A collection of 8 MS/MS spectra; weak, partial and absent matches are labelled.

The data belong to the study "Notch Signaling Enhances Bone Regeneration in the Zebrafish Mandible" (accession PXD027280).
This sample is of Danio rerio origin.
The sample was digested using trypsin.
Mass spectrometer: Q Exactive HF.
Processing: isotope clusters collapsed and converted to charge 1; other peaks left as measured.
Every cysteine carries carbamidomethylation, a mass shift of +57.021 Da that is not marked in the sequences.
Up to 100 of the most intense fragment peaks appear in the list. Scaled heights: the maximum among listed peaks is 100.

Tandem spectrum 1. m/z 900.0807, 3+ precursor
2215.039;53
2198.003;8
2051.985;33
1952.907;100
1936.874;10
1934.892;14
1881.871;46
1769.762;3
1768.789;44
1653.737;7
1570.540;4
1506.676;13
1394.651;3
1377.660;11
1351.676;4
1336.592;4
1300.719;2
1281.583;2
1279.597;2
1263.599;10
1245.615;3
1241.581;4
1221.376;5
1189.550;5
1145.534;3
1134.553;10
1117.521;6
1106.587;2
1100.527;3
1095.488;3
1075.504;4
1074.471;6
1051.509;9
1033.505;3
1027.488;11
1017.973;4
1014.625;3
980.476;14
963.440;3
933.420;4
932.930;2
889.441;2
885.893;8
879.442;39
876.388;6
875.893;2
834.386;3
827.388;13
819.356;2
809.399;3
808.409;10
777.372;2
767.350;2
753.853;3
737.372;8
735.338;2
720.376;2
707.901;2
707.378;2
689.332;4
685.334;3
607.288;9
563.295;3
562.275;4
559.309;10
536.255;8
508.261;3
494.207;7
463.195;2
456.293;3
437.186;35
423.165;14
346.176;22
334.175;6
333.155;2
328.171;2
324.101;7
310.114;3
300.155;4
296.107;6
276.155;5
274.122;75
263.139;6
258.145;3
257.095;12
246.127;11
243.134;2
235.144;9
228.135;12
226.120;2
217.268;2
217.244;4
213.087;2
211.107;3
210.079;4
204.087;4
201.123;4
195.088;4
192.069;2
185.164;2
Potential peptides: {"GDM[Oxidation]KTPDFDDLLAAFDIPDM[Oxidation]VDPK": "uncertain"}
Assignments: 753.853 -> b14++ | 827.388 -> b15++ | 875.893 -> b16-H2O++ | 876.388 -> b16-NH3++ | 932.930 -> b17-NH3++ | 1017.973 -> y18-H2O++ | 1027.488 -> y9-H2O+ | 1075.504 -> y19++ | 1117.521 -> y20-NH3++ | 1263.599 -> y11+ | 1506.676 -> b14+ | 1653.737 -> b15+ | 1768.789 -> b16+ | 1881.871 -> b17+

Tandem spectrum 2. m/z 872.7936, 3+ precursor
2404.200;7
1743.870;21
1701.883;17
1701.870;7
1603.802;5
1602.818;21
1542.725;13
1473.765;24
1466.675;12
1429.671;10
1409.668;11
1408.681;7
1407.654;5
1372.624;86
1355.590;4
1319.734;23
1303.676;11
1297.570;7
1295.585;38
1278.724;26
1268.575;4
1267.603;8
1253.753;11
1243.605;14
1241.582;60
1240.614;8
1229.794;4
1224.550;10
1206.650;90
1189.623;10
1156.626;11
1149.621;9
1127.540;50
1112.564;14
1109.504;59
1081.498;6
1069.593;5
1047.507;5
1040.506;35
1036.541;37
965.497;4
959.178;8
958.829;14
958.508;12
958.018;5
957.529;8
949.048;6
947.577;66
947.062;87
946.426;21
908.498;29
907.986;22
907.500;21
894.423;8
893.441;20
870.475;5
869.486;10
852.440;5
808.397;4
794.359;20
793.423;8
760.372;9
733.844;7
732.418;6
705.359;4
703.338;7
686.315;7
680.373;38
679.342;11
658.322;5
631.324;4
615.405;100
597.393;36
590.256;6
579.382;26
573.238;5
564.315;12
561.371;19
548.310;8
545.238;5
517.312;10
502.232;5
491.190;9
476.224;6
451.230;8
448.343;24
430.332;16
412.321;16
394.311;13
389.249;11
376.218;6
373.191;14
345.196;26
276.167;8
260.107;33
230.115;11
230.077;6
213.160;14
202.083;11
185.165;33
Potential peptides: {"VINDNFVIVEGLM[Oxidation]STVHAITATQK": "probable"}
Modified residues: oxidation on M13 | Formula: C115H190N30O37S | Matched intensity: 13% | Backbone bonds with an ion: 13 of 23 | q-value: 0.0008 | Protein: Glyceraldehyde-3-phosphate dehydrogenase (gapdh, Q5XJ10) | Position in protein: 161-184 | Order not shown by the fragments: V1-I2, N3-F6, G11-L12, T15-V16, A18-I19, T20-A21, T22-K24
Assignments: 185.165 -> a2+ | 213.160 -> b2+ | 376.218 -> y3+ | 548.310 -> y5+ | 686.315 -> b6-NH3+ | 703.338 -> b6+ | 732.418 -> y7+ | 869.486 -> y8+ | 907.986 -> y17++ | 957.529 -> y18++ | 1069.593 -> y10+ | 1112.564 -> b21-NH3++ | 1156.626 -> y11+ | 1303.676 -> y12+ | 1473.765 -> y14+ | 1602.818 -> y15+ | 1701.883 -> y16+ | 2404.200 -> y22+

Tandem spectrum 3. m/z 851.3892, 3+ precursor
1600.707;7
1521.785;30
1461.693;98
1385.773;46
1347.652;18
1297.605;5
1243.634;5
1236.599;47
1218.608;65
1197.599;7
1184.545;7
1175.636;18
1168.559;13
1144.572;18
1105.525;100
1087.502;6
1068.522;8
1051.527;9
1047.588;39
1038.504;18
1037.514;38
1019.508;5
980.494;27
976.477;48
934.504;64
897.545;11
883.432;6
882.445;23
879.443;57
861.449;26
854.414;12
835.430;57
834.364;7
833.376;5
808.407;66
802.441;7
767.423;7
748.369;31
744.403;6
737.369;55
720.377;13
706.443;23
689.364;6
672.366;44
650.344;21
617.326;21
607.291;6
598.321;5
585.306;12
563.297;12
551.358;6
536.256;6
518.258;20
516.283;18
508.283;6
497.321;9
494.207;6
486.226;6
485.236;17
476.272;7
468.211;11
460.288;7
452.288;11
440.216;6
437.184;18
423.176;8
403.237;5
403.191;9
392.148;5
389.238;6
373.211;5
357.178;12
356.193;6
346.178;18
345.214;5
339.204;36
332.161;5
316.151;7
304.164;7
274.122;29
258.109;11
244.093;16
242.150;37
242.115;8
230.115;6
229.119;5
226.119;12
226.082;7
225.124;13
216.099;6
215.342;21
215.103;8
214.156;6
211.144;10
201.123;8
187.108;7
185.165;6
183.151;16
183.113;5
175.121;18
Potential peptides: {"LCYVALDFEQEM[Oxidation]GTAASSSSLEK": "secure"}
Modified residues: oxidation on M12 | Formula: C108H170N26O41S2 | Matched intensity: 21% | Backbone bonds with an ion: 15 of 22 | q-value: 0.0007 | Order not shown by the fragments: L1-C2, D7-E11, L21-K23
Assignments: 230.115 -> internal GTA | 274.122 -> b2+ | 389.238 -> y3+ | 392.148 -> internal DFE | 437.184 -> b3+ | 476.272 -> y4+ | 494.207 -> internal CYVA | 536.256 -> b4+ | 563.297 -> y5+ | 607.291 -> b5+ | 650.344 -> y6+ | 720.377 -> b6+ | 737.369 -> y7+ | 808.407 -> y8+ | 879.443 -> y9+ | 980.494 -> y10+ | 1019.508 -> y11-H2O+ | 1037.514 -> y11+ | 1184.545 -> y12+

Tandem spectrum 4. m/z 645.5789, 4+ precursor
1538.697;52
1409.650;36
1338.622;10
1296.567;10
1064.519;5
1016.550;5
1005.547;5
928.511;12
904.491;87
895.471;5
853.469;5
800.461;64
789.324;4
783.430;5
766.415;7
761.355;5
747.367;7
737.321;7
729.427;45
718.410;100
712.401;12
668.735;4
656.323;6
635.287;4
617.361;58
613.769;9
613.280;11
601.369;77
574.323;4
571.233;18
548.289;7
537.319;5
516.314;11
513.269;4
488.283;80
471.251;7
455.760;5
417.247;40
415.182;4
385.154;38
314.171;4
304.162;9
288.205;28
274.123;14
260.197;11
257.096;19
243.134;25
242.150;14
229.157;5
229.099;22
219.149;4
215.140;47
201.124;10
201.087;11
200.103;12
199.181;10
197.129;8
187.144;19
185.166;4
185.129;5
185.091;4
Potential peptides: {"LEGDSTELHDQIAELQAQIAELR": "secure"}
Modified residues: none | Formula: C109H179N31O41 | Matched intensity: 52% | Backbone bonds with an ion: 13 of 22 | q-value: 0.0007 | Protein: Myosin-9a isoform X1 (myh9a, A0A8M2BD16) | Position in protein: 1057-1079 | Order not shown by the fragments: L1-E2, G3-D4, S5-Q11, L22-R23
Assignments: 185.129 -> internal IA | 200.103 -> internal QA | 201.087 -> internal AE | 215.140 -> a2+ | 242.150 -> internal QI | 243.134 -> b2+ | 288.205 -> y2+ | 314.171 -> internal IAE | 415.182 -> b4+ | 417.247 -> y3+ | 455.760 -> y8-H2O++ | 471.251 -> y4-NH3+ | 488.283 -> y4+ | 601.369 -> y5+ | 613.280 -> b11++ | 712.401 -> y6-NH3+ | 729.427 -> y6+ | 783.430 -> y7-NH3+ | 800.461 -> y7+ | 928.511 -> y8+ | 1338.622 -> b12+ | 1409.650 -> b13+ | 1538.697 -> b14+

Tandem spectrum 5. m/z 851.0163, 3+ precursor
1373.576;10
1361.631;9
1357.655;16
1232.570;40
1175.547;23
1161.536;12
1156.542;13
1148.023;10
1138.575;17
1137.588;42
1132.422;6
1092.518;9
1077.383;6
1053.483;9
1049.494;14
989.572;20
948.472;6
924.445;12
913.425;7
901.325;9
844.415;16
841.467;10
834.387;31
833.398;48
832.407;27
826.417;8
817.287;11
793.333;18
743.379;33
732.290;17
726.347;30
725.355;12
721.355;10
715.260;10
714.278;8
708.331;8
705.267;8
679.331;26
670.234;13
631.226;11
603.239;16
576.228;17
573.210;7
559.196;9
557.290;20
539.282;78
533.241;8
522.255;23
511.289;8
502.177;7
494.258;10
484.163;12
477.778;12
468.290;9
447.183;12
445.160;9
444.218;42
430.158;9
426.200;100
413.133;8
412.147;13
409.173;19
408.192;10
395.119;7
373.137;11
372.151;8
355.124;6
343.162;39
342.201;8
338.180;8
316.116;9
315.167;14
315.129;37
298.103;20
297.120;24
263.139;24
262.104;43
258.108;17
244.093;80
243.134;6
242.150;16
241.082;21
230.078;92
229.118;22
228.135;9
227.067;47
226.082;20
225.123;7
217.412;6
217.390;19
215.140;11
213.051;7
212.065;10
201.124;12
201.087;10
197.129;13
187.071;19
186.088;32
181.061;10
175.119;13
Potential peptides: {"DNLTLWTSDNQGEGEDAEEGQEN": "probable"}
Modified residues: none | Formula: C102H151N29O48 | Matched intensity: 41% | Backbone bonds with an ion: 10 of 22 | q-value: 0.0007 | Protein: Tyrosine 3-monooxygenase/tryptophan 5-monooxygenase activation protein, beta polypeptide like isoform X1 (ywhabl, Q6P102) | Position in protein: 223-245 | Order not shown by the fragments: D1-N2, T4-L5, S8-E13, G14-A17, G20-Q21, E22-N23
Assignments: 212.065 -> b2-H2O+ | 213.051 -> b2-NH3+ | 230.078 -> b2+ | 244.093 -> y2-H2O+ | 262.104 -> y2+ | 297.120 -> internal QGE-H2O | 298.103 -> internal EGE-H2O | 315.129 -> internal QGE | 315.167 -> a3+ | 316.116 -> internal EGE | 343.162 -> b3+ | 372.151 -> y3-H2O+ | 373.137 -> y3-NH3+ | 426.200 -> b4-H2O+ | 430.158 -> y4-NH3+ | 445.160 -> internal EDAE | 447.183 -> y4+ | 539.282 -> b5-H2O+ | 557.290 -> b5+ | 559.196 -> y5-NH3+ | 576.228 -> y5+ | 705.267 -> y6+ | 725.355 -> b6-H2O+ | 726.347 -> b6-NH3+ | 743.379 -> b6+ | 826.417 -> b7-H2O+ | 844.415 -> b7+ | 913.425 -> b8-H2O+ | 1077.383 -> y10+

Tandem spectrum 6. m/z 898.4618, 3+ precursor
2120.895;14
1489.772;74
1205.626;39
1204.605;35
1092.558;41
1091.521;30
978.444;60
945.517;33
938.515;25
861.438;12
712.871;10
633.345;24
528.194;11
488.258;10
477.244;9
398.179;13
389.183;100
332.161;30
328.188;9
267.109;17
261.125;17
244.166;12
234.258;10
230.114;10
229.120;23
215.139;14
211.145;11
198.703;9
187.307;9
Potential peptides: {"HEPIGVCGQIIPWNFPLVMTAWK": "probable"}
Modified residues: only the fixed ones | Formula: C127H189N31O30S2 | Matched intensity: 54% | Backbone bonds with an ion: 7 of 22 | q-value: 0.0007 | Protein: Retinal dehydrogenase 2 (aldh1a2, Q90XS8) | Position in protein: 174-196 | Order not shown by the fragments: H1-E2, P3-I4, G5-V6, C7-Q9, P12-F15, P16-K23
Assignments: 211.145 -> internal PI | 267.109 -> b2+ | 332.161 -> internal VMT | 398.179 -> internal PWN | 477.244 -> b4+ | 488.258 -> y4-NH3+ | 633.345 -> b6+ | 945.517 -> y8+ | 978.444 -> b9+ | 1091.521 -> b10+ | 1204.605 -> b11+ | 1205.626 -> y21-NH3++ | 1489.772 -> y12+

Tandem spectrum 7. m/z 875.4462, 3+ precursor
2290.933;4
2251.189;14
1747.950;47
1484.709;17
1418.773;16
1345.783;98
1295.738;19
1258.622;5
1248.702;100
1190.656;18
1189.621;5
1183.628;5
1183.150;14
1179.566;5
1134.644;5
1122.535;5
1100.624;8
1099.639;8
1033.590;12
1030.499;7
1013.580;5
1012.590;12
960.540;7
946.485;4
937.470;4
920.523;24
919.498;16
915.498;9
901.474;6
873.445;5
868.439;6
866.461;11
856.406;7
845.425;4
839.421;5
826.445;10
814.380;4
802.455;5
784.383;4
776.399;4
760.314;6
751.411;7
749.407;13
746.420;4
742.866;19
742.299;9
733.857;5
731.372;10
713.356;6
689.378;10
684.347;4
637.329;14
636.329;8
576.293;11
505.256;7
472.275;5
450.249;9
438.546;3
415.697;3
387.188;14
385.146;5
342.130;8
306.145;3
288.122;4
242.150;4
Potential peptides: {"IPNGVNGVEDRM[Oxidation]SVIWEKGVHSGK": "uncertain"}
Assignments: 505.256 -> y9-H2O++ | 576.293 -> b11++ | 733.857 -> b14-H2O++ | 742.866 -> b14++ | 751.411 -> b8+ | 937.470 -> y16++ | 1484.709 -> b14+

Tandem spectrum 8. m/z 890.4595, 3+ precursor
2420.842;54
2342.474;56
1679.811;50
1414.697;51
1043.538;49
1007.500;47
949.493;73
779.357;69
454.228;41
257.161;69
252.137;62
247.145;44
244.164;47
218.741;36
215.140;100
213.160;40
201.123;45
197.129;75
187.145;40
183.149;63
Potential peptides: no peptide assigned